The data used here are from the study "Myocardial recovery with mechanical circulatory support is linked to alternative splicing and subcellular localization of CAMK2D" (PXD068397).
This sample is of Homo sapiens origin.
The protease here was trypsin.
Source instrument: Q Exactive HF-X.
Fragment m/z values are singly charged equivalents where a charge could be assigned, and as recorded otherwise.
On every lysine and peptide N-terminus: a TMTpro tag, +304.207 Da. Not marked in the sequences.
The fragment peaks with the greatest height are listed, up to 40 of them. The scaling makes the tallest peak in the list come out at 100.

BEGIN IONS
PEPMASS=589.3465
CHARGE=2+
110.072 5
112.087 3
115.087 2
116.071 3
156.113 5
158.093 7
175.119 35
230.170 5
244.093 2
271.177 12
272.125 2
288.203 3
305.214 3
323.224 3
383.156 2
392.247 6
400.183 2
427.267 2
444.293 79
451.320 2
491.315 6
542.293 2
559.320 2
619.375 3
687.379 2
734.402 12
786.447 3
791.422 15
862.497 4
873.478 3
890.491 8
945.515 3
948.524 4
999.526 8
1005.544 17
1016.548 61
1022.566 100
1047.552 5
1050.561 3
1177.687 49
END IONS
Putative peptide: SVQDGVLR
Confidence: 99%
Could also be: none
Molecular formula: C44[13C]7H89N13[15N]2O16
Error: -0.2 ppm
Share of listed intensity explained: 53%
Protein match: Basement membrane-specific heparan sulfate proteoglycan core protein (HSPG2, P98160)
Protein positions: 3445-3452
Species: Homo sapiens
Stretches of unproven order: none
Matched peaks:
112.087 imm. R-NH3
158.093 y1-NH3
175.119 y1
244.093 internal QD
271.177 y2-NH3
272.125 internal DGV
288.203 y2
305.214 cleaved tag
392.247 b1
400.183 internal VQDG
427.267 y4-NH3
444.293 y4
491.315 b2
542.293 y5-NH3
559.320 y5
619.375 b3
687.379 y6
734.402 b4
786.447 y7
791.422 b5
862.497 a6
890.491 b6
1177.687 p